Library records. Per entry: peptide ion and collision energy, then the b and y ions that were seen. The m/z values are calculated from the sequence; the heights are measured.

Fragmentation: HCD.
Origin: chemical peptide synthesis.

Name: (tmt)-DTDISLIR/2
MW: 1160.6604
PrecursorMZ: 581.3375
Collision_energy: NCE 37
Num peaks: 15
175.12 74 y1
288.20 5 y2
301.21 5 y5(2+)
345.20 18 b1
401.29 2 y3
446.24 5 b2
488.32 8 y4
561.27 100 b3
601.40 89 y5
674.36 33 b4
716.43 7 y6
761.39 89 b5
817.48 49 y7
874.47 48 b6
987.56 16 b7

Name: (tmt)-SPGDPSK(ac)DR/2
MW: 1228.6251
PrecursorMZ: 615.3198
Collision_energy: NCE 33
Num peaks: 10
175.12 14 y1
317.20 22 b1
457.22 1 y8(2+)
586.30 93 b4
644.34 100 y5
770.39 2 b6
816.38 1 y7
913.44 13 y8
940.49 2 b7
1055.52 6 b8

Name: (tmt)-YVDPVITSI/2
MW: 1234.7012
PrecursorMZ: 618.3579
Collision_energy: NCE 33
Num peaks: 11
132.10 6 y1
219.13 29 y2
320.18 12 y3
393.23 5 b1
433.27 1 y4
492.30 6 b2
607.33 59 b3
704.38 30 b4
803.45 100 b5
916.53 28 b6
1017.58 6 b7

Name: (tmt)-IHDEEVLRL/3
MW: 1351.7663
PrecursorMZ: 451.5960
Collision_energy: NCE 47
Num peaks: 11
240.66 40 b2(2+)
288.20 27 y2
298.17 23 b3(2+)
343.25 100 b1
362.70 6 b4(2+)
401.29 10 y3
480.31 10 b2
500.36 6 y4
595.34 6 b3
629.40 3 y5
758.44 2 y6

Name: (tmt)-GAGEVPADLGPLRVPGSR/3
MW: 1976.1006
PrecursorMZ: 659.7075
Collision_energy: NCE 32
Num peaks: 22
175.12 7 y1
287.19 1 b1
358.23 2 b2
416.23 5 y4
469.78 2 y9(2+)
515.29 3 y5
526.32 100 y10(2+)
544.29 10 b4
583.84 1 y11(2+)
643.36 20 b5
667.88 3 y13(2+)
717.41 5 y14(2+)
731.91 3 b13(2+)
781.45 3 b14(2+)
810.45 3 y16(2+)
811.45 2 b7
845.97 2 y17(2+)
902.00 6 b17(2+)
926.48 39 b8
1039.56 2 b9
1051.64 2 y10
1096.58 2 b10

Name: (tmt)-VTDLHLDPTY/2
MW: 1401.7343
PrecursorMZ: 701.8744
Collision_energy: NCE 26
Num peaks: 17
283.13 8 y2
329.24 2 b1
380.18 56 y3
398.23 22 b5(2+)
454.77 9 b6(2+)
495.21 17 y4
512.29 87 b7(2+)
545.31 28 b3
560.81 9 b8(2+)
608.29 2 y5
611.34 21 b9(2+)
658.40 19 b4
745.35 3 y6
795.46 30 b5
858.44 9 y7
908.54 29 b6
1023.57 100 b7

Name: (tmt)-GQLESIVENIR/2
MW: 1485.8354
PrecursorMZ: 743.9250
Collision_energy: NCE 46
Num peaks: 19
175.12 90 y1
287.19 45 b1
288.20 25 y2
402.25 37 y3
415.25 83 b2
528.33 40 b3
531.29 9 y4
630.36 10 y5
657.38 76 b4
744.41 100 b5
830.47 24 y7
857.49 31 b6
956.56 25 b7
959.52 6 y8
1072.60 4 y9
1085.60 4 b8
1199.65 2 b9
1200.66 1 y10
1312.73 3 b10

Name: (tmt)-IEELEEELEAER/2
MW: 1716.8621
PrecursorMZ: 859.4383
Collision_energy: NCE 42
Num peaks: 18
175.12 100 y1
304.16 8 y2
343.25 73 b1
375.20 46 y3
472.30 48 b2
504.24 13 y4
601.34 86 b3
617.33 34 y5
714.42 51 b4
746.37 23 y6
843.47 73 b5
875.41 30 y7
972.51 67 b6
1004.45 12 y8
1101.55 66 b7
1117.54 27 y9
1214.64 12 b8
1375.62 26 y11

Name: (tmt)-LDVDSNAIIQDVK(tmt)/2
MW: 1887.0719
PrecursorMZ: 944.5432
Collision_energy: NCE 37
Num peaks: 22
343.25 23 b1
376.28 54 y1
458.28 84 b2
475.34 100 y2
557.35 17 b3
590.37 25 y3
672.38 71 b4
718.43 34 y4
759.41 13 b5
831.51 34 y5
873.45 33 b6
1015.63 9 y7
1057.57 48 b8
1129.68 5 y8
1170.66 20 b9
1216.71 17 y9
1298.72 7 b10
1331.74 8 y10
1413.74 25 b11
1430.81 8 y11
1512.81 4 b12
1545.83 6 y12